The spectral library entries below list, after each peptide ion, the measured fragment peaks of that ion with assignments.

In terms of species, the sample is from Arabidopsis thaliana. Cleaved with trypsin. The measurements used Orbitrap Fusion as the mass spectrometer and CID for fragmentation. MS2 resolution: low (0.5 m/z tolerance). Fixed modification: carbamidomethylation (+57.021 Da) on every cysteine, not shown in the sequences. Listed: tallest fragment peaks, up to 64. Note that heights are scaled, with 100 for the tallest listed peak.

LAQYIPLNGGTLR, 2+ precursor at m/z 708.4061
476.12	4	?
476.44	9	b4
501.34	3	?
503.33	3	y5
544.26	5	?
561.36	10	a5
562.18	4	?
571.60	3	?
572.15	3	?
572.62	5	?
579.29	3	?
589.40	62	b5
589.99	4	?
590.33	8	?
594.13	6	?
594.79	5	?
607.43	3	?
616.41	11	y11^2
616.93	5	?
626.41	3	?
647.44	3	?
650.64	3	?
651.50	4	?
657.74	4	?
659.68	3	?
670.67	4	?
671.14	3	?
671.75	7	?
672.48	4	?
672.95	3	?
673.29	3	?
679.57	3	?
681.72	3	?
684.53	4	?
686.12	5	?
689.87	9	?
690.31	6	?
690.89	23	?
691.49	6	?
692.02	4	?
694.72	3	?
695.56	5	?
696.56	4	?
697.56	6	?
698.97	7	?
699.30	6	?
699.94	10	?
775.94	4	?
822.57	3	?
827.58	100	y8
828.60	28	y8 M+1
836.35	3	?
849.91	3	?
862.96	3	?
868.49	3	?
868.83	9	?
869.14	11	?
869.60	7	?
892.18	3	?
899.47	4	?
910.91	3	?
940.65	7	y9
941.54	4	y9 M+1
1103.70	4	y10
Match probability: 98%

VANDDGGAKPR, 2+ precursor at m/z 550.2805
170.87	7	?
221.01	13	?
272.20	24	y2
272.57	5	?
295.02	6	?
305.96	23	?
323.08	17	?
323.86	4	?
345.68	3	?
350.83	18	y7^2
355.34	4	?
369.10	12	?
400.24	21	b4 or y3
401.27	5	?
408.16	8	y8^2
412.66	3	?
417.87	4	?
436.09	8	?
436.63	4	?
436.99	6	?
443.00	8	?
447.64	4	?
453.10	5	?
465.19	100	y9^2
465.71	33	?
466.34	4	?
471.23	4	y4
483.62	6	?
491.57	7	?
492.38	8	?
492.83	3	?
497.22	5	b5-18
500.79	49	y10^2
501.24	15	?
508.88	8	?
511.33	4	y5-17
513.71	5	?
514.02	4	?
515.23	22	b5
517.67	3	?
531.69	8	?
532.08	20	?
532.50	10	?
533.03	62	?
533.67	4	?
540.56	6	?
541.56	47	precursor-18^2
584.28	4	?
585.04	5	?
585.42	44	y6
586.21	10	?
683.50	3	?
700.42	42	y7
700.84	5	?
793.35	3	?
797.37	10	y8-18
812.25	3	?
815.42	9	y8
815.78	6	?
828.32	9	b9
894.50	4	?
929.46	14	y9
930.41	5	y9 M+1
971.77	4	?
Match probability: 99%